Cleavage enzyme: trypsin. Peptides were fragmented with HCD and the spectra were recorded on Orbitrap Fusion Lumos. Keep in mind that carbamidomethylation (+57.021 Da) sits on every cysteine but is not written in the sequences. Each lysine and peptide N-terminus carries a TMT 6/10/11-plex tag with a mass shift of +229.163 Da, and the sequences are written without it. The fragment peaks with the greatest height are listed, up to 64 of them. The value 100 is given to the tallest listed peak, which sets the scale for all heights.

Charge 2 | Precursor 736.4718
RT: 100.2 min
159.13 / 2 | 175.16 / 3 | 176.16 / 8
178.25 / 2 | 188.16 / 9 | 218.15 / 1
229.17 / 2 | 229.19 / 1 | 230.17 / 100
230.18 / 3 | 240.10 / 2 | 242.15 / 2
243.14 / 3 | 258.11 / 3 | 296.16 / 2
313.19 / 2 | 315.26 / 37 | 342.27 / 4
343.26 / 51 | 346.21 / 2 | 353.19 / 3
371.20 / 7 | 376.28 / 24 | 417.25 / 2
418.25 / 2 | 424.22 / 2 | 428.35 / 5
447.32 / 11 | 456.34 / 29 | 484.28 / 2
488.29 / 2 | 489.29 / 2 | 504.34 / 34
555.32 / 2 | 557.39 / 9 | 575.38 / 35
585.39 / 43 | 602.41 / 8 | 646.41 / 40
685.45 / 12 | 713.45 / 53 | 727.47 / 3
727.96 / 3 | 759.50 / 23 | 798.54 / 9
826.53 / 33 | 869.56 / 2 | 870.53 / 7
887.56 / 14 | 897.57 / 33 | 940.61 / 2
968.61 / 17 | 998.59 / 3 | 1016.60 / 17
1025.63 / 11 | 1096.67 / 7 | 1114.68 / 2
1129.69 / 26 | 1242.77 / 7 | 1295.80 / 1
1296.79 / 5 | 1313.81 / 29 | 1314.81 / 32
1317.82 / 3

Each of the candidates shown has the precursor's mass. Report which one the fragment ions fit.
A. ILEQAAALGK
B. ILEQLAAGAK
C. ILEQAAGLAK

Pick B, ILEQLAAGAK. Count the b and y ions that match: 10 for A, 18 for B and 12 for C.

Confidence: confident
Peak annotations: 230.17 = cleaved tag, 713.45 = b4, 343.26 = b1, 585.39 = b3, 646.41 = y5, 315.26 = a1, 575.38 = y4, 504.34 = y3, 826.53 = b5, 897.57 = b6, 456.34 = b2, 1129.69 = y9, 376.28 = y1, 759.50 = y6, 1016.60 = y8, 968.61 = b7, 887.56 = y7, 685.45 = a4, 1025.63 = b8, 447.32 = y2, 798.54 = a5, 557.39 = a3, 371.20 = internal LEQ, 1096.67 = b9, 870.53 = y7-NH3, 428.35 = a2, 727.96 = prec-NH3++, 998.59 = y8-H2O, 353.19 = internal LEQ-H2O, 727.47 = prec-H2O++, 243.14 = internal LE, 258.11 = internal EQ, 484.28 = internal LEQL, 313.19 = internal QLA, 242.15 = internal QL, 940.61 = a7, 240.10 = internal EQ-H2O